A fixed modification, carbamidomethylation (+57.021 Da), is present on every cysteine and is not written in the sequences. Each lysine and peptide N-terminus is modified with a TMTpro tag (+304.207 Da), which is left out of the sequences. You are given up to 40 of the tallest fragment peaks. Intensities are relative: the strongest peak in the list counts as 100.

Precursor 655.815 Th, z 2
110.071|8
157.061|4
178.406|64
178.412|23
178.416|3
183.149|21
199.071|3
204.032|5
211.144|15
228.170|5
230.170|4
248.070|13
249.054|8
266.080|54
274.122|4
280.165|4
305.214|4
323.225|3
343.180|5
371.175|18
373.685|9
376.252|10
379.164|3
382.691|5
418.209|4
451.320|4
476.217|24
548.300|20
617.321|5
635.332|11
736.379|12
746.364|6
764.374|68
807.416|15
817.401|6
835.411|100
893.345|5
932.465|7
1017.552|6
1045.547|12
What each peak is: y2 266.080 | y3 379.164 | y4 476.217 | b1 376.252 | b3 548.300 | b4 635.332 | b5 764.374 | b6 835.411 | b7 932.465 | b8 1045.547 | y2-H2O 248.070 | b4-H2O 617.321 | b5-H2O 746.364 | b6-H2O 817.401 | a5 736.379 | a6 807.416 | a8 1017.552 | internal PL-CO 183.149 | internal PL 211.144 | internal LC 274.122 | internal PLC 371.175 | intact tag 305.214
Possible identities:
* AGDSEAPLCS | 0.99
Formula: C47[13C]7H88N12[15N]2O21S
Theoretical neutral mass: 1309.6145 Da
Intensity explained: 72%
Backbone bonds with an ion: 7 of 9
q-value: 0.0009
Source protein: CAAX prenyl protease 2 (RCE1, Q9Y256)
Location: 320-329
Protein's organism: Homo sapiens
Observed mass: 1309.615 Da
Order taken from the database: G2-D3, C9-S10

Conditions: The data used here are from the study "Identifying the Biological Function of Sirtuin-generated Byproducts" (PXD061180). This sample is of Homo sapiens origin. Sample conditions: strain: HCT116; material: cell lysate; extract: soluble fraction after 48-58 °C heat gradient; multiplexed treatments: water control, O-acetyl-ADP-ribose, ADP-ribose, nicotinamide, NAD, AMP (1 mM each). The enzyme used for digestion was trypsin. The fragmentation method was HCD, and the measurements were made on Orbitrap Fusion Lumos.